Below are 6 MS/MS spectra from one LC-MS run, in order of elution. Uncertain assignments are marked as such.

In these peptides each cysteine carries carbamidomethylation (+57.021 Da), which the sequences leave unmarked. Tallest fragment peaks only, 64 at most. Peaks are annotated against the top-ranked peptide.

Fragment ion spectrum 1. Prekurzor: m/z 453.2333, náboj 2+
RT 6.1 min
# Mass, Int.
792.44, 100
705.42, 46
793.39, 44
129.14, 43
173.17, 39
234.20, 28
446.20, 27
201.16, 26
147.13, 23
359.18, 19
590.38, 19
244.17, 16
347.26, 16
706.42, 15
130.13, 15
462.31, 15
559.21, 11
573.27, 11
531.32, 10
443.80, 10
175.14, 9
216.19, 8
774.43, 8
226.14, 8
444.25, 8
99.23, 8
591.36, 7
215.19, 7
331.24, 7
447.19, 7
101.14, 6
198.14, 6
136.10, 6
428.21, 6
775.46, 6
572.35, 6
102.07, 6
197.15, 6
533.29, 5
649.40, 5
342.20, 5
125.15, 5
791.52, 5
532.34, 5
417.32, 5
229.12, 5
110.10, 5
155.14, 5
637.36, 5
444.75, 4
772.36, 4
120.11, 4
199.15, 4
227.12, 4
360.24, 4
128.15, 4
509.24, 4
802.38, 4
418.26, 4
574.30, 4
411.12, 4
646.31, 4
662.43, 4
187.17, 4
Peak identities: y1-H2O at 129.14, y1 at 147.13, a2 at 173.17, b2 at 201.16, y2-H2O at 216.19, y2 at 234.20, y3 at 347.26, y4 at 462.31, a5 at 531.32, b5 at 559.21, y5-H2O at 572.35, y5-NH3 at 573.27, y5-NH3 isotope at 574.30, y5 at 590.38, y5 isotope at 591.36, y6 at 705.42, y6 isotope at 706.42, y7-H2O at 774.43, y7 at 792.44, y7 isotope at 793.39
Match: LSDQDISK
Probability correct: 0.99
Competing matches: n/a
Molecular formula: C37H64N10O16 | Theoretical neutral mass: 904.4502 Da | Precursor mass error: +2.1 ppm | Matched intensity: 62% | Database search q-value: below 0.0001 | Organism: Nitrosopumilus maritimus | Observed mass: 904.452 Da | Order taken from the database: none

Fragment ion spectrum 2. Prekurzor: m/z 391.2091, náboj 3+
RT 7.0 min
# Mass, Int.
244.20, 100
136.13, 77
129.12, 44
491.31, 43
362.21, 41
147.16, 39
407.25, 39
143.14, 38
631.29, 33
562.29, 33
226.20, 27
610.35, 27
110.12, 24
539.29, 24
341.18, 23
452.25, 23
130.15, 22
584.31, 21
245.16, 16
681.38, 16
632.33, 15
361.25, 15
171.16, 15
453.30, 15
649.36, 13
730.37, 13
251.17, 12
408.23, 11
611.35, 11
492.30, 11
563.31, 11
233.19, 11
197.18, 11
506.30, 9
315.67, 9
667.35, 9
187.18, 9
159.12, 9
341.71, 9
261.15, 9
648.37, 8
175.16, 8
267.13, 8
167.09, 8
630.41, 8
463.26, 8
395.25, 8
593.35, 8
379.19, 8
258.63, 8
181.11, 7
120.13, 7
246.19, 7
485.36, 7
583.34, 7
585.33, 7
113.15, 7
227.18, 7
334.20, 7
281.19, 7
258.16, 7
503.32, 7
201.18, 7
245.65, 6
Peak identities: imm(H) at 110.12, y1-H2O at 129.12, imm(Y) at 136.13, y1 at 147.16, y2-H2O at 226.20, y2 at 244.20, b5-H2O++ at 281.19, b3-H2O at 361.25, b3-NH3 at 362.21, b3 at 379.19, y3 at 407.25, y3 isotope at 408.23, y4 at 506.30, y5 at 593.35, b6-H2O at 648.37
Match: QIHEASVYPK
Probability correct: 0.99
Competing matches: n/a
Molecular formula: C53H82N14O16 | Theoretical neutral mass: 1170.6033 Da | Precursor mass error: +1.8 ppm | Matched intensity: 41% | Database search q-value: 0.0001 | Organism: Nitrosopumilus maritimus | Observed mass: 1170.605 Da | Order taken from the database: Q1-H3, E4-A5

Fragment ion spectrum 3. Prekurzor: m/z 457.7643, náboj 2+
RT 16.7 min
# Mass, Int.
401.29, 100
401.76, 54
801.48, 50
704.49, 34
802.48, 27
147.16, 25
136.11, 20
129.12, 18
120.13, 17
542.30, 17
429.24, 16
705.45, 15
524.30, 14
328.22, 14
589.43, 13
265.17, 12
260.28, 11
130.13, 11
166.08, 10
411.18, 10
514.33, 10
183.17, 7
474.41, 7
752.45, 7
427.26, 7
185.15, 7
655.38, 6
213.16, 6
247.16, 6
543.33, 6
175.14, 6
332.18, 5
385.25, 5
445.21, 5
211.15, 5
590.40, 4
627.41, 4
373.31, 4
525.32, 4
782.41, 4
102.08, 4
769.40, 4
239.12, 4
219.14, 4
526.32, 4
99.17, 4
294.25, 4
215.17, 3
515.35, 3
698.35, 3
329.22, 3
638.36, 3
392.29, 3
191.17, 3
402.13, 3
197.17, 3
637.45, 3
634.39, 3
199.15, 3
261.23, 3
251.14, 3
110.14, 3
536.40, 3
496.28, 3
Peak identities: y1-H2O at 129.12, y1 at 147.16, a2 at 183.17, b2 at 211.15, y2 at 260.28, y3 at 373.31, y7++ at 401.29, y4 at 474.41, a5 at 514.33, b5-H2O at 524.30, b5-H2O isotope at 525.32, b5 at 542.30, b5 isotope at 543.33, y5 at 589.43, y5 isotope at 590.40, a6 at 627.41, b6-H2O at 637.45, b6 at 655.38, y6 at 704.49, y6 isotope at 705.45, y7 at 801.48, y7 isotope at 802.48
Match: LPDDTIIK
Probability correct: 0.99
Competing matches: n/a
Molecular formula: C41H71N9O14 | Theoretical neutral mass: 913.5120 Da | Precursor mass error: +2.2 ppm | Matched intensity: 57% | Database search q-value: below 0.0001 | Organism: Nitrosopumilus maritimus | Observed mass: 913.514 Da | Order taken from the database: none

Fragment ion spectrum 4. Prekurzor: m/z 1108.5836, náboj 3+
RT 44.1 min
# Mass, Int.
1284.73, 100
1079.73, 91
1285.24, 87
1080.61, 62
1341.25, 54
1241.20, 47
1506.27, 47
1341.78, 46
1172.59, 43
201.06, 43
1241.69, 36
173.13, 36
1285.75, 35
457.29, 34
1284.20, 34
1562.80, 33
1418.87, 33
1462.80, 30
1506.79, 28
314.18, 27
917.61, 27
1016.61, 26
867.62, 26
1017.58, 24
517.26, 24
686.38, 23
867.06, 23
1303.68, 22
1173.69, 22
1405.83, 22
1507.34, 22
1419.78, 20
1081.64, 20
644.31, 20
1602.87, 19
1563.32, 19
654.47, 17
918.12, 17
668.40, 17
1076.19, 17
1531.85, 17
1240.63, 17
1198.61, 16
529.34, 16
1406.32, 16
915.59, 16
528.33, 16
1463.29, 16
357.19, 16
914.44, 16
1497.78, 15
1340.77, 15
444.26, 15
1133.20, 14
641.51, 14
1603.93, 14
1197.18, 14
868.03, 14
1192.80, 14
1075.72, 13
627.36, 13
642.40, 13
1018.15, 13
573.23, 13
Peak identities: a2 at 173.13, b2 at 201.06, b3 at 314.18, y4 at 457.29, y5 at 528.33, b6-NH3 at 627.36, y6 at 641.51, b6 at 644.31, y16++ at 867.06, b9-NH3 at 914.44, y17++ at 917.61, y10 at 1079.73, y10 isotope at 1080.61, y11 at 1192.80, y22++ at 1197.18, y23++ at 1240.63, y24++ at 1284.20, y12-NH3 at 1303.68, y25++ at 1340.77, y29++ at 1562.80, y30-H2O++ at 1602.87
Match: TVLSNELSSEDDSITPISDKIPIVELAPGQR
Probability correct: 0.90
Competing matches: n/a
Molecular formula: C143H239N37O53 | Theoretical neutral mass: 3322.7144 Da | Precursor mass error: +4.4 ppm | Matched intensity: 34% | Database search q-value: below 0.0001 | Organism: Nitrosopumilus maritimus | Observed mass: 3322.729 Da | Order taken from the database: T1-V2, S4-E6, E10-I14, P16-K20, P22-E25, P28-R31

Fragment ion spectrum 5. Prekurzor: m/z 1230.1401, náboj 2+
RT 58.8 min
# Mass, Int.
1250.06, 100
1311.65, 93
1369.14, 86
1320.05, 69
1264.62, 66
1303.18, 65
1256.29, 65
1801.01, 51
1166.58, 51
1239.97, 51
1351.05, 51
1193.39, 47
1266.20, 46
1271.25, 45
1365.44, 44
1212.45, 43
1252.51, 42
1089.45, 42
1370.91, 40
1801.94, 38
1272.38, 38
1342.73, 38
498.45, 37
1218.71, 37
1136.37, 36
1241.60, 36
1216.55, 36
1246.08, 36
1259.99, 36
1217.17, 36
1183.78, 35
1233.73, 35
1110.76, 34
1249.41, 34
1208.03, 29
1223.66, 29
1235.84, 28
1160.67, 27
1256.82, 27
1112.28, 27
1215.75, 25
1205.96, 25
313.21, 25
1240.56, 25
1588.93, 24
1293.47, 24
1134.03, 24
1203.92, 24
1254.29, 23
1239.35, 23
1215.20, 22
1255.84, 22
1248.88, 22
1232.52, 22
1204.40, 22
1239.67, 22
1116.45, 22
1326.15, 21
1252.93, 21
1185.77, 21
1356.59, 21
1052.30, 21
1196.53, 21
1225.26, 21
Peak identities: b3 at 313.21, y4 at 498.45, y11 at 1185.77, y17 at 1801.01, y17 isotope at 1801.94
Match: AQLVSCPGCMAVTSMLALAPLIR
Probability correct: 0.60
Competing matches: n/a
Observed mass: 2458.266 Da

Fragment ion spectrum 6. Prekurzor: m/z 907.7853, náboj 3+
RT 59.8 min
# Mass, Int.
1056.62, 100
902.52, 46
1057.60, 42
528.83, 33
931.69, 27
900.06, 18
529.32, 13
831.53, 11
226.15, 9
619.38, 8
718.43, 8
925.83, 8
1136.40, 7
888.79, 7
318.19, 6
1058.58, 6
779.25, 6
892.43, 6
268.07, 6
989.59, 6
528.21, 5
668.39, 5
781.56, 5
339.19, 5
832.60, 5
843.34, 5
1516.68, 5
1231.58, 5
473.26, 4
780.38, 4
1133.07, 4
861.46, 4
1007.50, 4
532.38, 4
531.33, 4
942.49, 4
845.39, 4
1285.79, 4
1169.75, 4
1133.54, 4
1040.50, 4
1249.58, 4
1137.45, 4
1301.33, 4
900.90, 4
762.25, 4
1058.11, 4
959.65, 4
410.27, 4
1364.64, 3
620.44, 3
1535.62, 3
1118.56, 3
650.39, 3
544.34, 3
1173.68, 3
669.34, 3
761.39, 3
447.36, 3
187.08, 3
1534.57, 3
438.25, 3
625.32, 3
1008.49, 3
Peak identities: b3 at 318.19, y9++ at 528.83, y5 at 619.38, y5 isotope at 620.44, b6 at 650.39, y6 at 718.43, b7-H2O at 761.39, b7 at 779.25, y7 at 831.53, y7 isotope at 832.60, b8 at 892.43, y8 at 959.65, b9 at 1007.50, b9 isotope at 1008.49, y9 at 1056.62, y9 isotope at 1057.60, b10-H2O at 1118.56, b10 at 1136.40, b10 isotope at 1137.45, y10 at 1169.75, b11-H2O at 1231.58, b11 at 1249.58, b12 at 1364.64, b14-NH3 at 1535.62
Match: SETFQGEIDEIDTSIPQLVTEIEK
Probability correct: 0.99
Competing matches: n/a
Molecular formula: C118H189N27O46 | Theoretical neutral mass: 2720.3280 Da | Precursor mass error: +2.2 ppm | Matched intensity: 51% | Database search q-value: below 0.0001 | Organism: Nitrosopumilus maritimus | Observed mass: 2720.334 Da | Order taken from the database: S1-T3, F4-G6, T13-S14, T20-K24

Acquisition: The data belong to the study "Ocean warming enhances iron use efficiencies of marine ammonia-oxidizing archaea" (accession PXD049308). In terms of species, the sample is from Nitrosopumilus maritimus SCM1. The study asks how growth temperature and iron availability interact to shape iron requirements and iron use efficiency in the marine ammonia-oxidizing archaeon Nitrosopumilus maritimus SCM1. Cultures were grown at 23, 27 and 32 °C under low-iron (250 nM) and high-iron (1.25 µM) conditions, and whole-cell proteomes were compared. Mid-exponential cells; proteins extracted by modified bead-beating method, trypsin digested; LC-MS/MS on Dionex nanoLC coupled to Thermo Orbitrap Fusion. The sample: strain: SCM1; material: whole cells; medium: trace metal clean medium with 1 mM ammonia. Proteins were subjected to digestion with trypsin. The instrument in this experiment was Orbitrap Fusion. Fragments were measured at unit resolution, so match them within 0.5 m/z.